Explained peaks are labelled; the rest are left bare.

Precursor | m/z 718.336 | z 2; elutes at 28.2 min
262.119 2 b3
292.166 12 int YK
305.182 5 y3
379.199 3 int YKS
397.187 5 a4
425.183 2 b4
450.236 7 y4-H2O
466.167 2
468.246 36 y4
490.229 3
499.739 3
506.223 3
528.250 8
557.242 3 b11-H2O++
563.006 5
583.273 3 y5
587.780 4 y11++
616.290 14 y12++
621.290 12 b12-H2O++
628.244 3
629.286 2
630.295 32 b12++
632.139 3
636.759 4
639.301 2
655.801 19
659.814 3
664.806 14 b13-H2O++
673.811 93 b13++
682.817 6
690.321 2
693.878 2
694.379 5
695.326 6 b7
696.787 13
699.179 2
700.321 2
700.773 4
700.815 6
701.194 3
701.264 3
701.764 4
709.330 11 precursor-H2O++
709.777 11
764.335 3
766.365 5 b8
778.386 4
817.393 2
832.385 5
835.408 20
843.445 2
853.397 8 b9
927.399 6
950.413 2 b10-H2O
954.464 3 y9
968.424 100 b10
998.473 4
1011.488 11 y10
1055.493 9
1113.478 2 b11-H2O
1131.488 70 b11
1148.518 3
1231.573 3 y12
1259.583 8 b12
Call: GFGYGGRASDYKSA - 99%
Modifications: none | Elemental formula: C63H90N18O21 | Explained intensity: 72% | From protein: Myelin basic protein (MBP, P02686) | Position in protein: 258-271 | Measured neutral mass: 1434.657 Da

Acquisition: Organism of origin: Homo sapiens. Experimental condition: material: CUSA fluid from 5-ALA negative periphery; clinical group: recurrent glioblastoma; extract: <10 kDa filtrate, intact peptides (FASP); pooling: pooled across patients. No protease step here; the peptides were measured undigested. Mass spectrometer: LTQ Orbitrap Elite.